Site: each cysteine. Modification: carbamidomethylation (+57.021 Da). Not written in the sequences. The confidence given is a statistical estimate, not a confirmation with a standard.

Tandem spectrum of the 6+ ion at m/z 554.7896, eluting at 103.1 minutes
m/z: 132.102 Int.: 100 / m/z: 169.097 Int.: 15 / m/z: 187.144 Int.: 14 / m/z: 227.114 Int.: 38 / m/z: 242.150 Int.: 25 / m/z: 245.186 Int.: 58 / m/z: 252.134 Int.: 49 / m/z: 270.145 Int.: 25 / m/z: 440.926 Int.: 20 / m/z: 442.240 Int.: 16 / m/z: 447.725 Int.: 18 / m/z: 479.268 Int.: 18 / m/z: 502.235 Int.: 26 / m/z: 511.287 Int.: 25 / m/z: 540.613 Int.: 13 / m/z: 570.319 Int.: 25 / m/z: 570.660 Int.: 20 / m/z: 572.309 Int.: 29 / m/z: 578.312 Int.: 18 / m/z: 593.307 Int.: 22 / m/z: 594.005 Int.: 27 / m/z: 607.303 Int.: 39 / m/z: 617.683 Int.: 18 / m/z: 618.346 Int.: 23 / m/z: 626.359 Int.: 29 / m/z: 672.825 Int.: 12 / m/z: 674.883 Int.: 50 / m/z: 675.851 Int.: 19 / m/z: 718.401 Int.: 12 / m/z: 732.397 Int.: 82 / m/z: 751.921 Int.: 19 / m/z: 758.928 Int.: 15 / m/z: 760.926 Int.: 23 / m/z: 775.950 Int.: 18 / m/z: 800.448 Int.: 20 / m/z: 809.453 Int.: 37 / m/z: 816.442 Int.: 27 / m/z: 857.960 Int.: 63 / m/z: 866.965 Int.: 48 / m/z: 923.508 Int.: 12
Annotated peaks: 607.303: b11 2+, 227.114: y2, 594.005: y17 3+, 502.235: b9 2+, 617.683: y18 3+, 775.950: y14 2+, 442.240: b4, 672.825: b12 2+
Putative peptide: DRGIKGDCTPLMEAASAGHVDIVRLLIAHHA (90%)
Modifications: only the fixed ones | Elemental formula: C142H235N45O43S2 | Mass error: -2.6 ppm | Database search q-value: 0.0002 | Protein match: Ankyrin repeat domain-containing protein 17 isoform X1 (LOC113496677, A0A7E5VUF2) | Protein positions: 257-287 | Taxon: Trichoplusia ni | Measured neutral mass: 3322.694 Da | Stretches of unproven order: D1-I4, K5-T9, P10-L11, A15-A17, G18-H29, H30-A31

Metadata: The sample was prepared from Trichoplusia ni. The sample: strain: High Five cells; material: purified recombinant human UBR4/KCMF1/CALM1 complex with copurified insect proteins; extract: HisTrap affinity and size-exclusion purification. The protease here was Asp-N. MS/MS on Orbitrap Exploris 480, fragmentation by HCD.